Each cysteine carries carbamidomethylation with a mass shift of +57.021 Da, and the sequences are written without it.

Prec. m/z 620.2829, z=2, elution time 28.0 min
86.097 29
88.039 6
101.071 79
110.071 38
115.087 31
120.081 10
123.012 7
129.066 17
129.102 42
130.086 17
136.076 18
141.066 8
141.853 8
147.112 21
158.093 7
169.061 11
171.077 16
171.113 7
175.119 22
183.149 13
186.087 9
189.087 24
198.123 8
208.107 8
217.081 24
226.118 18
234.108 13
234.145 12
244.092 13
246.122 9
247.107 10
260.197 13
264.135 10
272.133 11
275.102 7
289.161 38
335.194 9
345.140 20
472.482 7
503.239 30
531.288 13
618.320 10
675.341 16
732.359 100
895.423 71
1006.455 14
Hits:
#1 TDQYGGSLENR 0.98
Chemical formula: C50H78N16O21
Monoisotopic mass: 1238.5527 Da
Mass error: -1.2 ppm
Share of listed intensity explained: 59%
Measured neutral mass: 1238.551 Da
Order taken from the database: T1-D2, L8-E9
Explained peaks:
- 175.119: y1
- 289.161: y2
- 531.288: y4
- 618.320: y5
- 675.341: y6
- 732.359: y7
- 895.423: y8
- 217.081: b2
- 345.140: b3
- 158.093: y1-NH3
- 272.133: y2-NH3
- 1006.455: y9-NH3
- 503.239: y9-H2O^2
- 189.087: a2
- 244.092: internal DQ
- 86.097: immonium L/I
- 88.039: immonium D
- 101.071: immonium Q
- 136.076: immonium Y

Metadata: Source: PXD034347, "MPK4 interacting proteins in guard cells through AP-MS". The sample originates from Arabidopsis thaliana. The sample: treatment: bait: anti-FLAG immunoprecipitation; extract: anti-FLAG immunoprecipitate. The protein sample was treated with trypsin for digestion. Fragmentation was carried out by HCD, with Q Exactive as the instrument.